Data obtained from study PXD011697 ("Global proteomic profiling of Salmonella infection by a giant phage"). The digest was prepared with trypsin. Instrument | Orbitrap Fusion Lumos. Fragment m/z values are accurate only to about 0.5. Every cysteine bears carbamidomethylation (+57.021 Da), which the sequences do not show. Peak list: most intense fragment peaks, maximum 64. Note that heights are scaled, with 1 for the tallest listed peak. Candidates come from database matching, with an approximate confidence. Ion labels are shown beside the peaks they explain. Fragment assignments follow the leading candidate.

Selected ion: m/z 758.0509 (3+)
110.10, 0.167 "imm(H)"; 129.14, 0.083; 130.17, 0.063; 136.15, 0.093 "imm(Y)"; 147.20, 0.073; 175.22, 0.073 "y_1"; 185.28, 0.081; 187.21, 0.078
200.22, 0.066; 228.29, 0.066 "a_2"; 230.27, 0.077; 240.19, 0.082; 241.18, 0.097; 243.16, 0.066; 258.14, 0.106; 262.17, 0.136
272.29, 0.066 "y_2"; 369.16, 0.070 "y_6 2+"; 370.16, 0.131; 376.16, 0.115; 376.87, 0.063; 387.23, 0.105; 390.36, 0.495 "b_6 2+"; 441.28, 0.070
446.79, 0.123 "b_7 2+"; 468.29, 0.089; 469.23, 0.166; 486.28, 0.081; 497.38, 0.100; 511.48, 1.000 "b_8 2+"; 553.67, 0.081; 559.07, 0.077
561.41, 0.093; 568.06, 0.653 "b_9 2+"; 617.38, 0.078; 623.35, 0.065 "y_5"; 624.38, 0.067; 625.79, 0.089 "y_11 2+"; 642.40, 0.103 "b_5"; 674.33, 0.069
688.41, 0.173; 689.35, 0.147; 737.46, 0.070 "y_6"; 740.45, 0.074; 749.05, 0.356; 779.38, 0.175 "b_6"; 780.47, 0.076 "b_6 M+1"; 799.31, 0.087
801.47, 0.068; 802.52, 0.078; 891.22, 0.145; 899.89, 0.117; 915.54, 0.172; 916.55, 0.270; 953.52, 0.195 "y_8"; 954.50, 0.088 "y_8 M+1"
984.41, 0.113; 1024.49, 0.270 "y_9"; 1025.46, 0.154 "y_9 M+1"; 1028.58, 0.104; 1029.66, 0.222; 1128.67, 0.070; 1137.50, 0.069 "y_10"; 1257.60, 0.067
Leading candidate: VRQEEHIELIASENYTSPR picked at isotope +1
ID confidence: 0.90
Formula: C97H155N29O34; Explained intensity: 47%; Cleavages seen: 11 of 18; Measured neutral mass: 2271.131 Da (M+1 peak)